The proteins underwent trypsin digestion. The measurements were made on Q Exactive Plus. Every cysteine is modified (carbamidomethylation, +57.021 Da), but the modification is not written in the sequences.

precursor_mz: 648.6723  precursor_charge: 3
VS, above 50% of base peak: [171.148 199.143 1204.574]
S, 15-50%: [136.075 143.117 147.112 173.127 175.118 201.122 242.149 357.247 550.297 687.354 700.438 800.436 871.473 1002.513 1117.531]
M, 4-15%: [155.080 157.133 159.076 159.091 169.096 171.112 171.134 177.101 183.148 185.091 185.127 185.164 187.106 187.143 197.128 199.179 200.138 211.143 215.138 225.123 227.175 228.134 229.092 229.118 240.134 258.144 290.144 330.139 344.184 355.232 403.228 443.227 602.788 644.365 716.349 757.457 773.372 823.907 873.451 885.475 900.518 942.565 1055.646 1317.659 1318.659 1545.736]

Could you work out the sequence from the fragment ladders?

The precursor at m/z 648.6723, charge 3+, has a neutral mass of 1942.995 Da.

y ladder (C-terminus first), start = water + proton (19.018):
y1 175.118: +156.100 = R
y2 290.144: +115.026 = D
y3 403.228: +113.084 = L/I
y4 550.297: +147.069 = F
y5 687.354: +137.057 = H
y6 800.436: +113.082 = L/I
y7 871.473: +71.037 = A
y8 1002.513: +131.040 = M
y9 1117.531: +115.018 = D
y10 1204.574: +87.043 = S
y11 1317.659: +113.085 = L/I
y ion 1545.736: +228.077 = possibly M + P, or N + N (order not shown)
Remainder from the last y ion to MH+: 398.27 = an unassigned stretch

These singly charged ions give only part of the sequence: (398.27 Da)(228.077 Da)LSDMALHFLDR. L = Leu or Ile.

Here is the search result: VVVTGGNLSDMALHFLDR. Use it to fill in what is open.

398.27 = VVVT (calculated 398.253)
228.077 = GGN (calculated 228.086)
Calculated mass 1942.993 Da; observed 1942.995 Da.

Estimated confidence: secure
Annotation: 175.118: y1 +R, 290.144: y2 +D, 403.228: y3 +L, 550.297: y4 +F, 687.354: y5 +H, 344.184: y5(2+), 800.436: y6 +L, 871.473: y7 +A, 1002.513: y8 +M, 1117.531: y9 +D, 1204.574: y10 +S, 602.788: y10(2+), 1317.659: y11 +L, 716.349: y12(2+) +N, 1545.736: y14 +GG, 773.372: y14(2+), 823.907: y15(2+) +T, 199.143: b2 +VV, 171.148: a2, 157.133: int AL-CO, 159.076: int TG, 173.127: int VT-CO, 185.127: int AL, 200.138: int NL-CO, 201.122: int VT, 228.134: int NL, 229.092: int GGN, 229.118: int LD, 240.134: int VTG-H2O, 258.144: int VTG, 330.139: int TGGN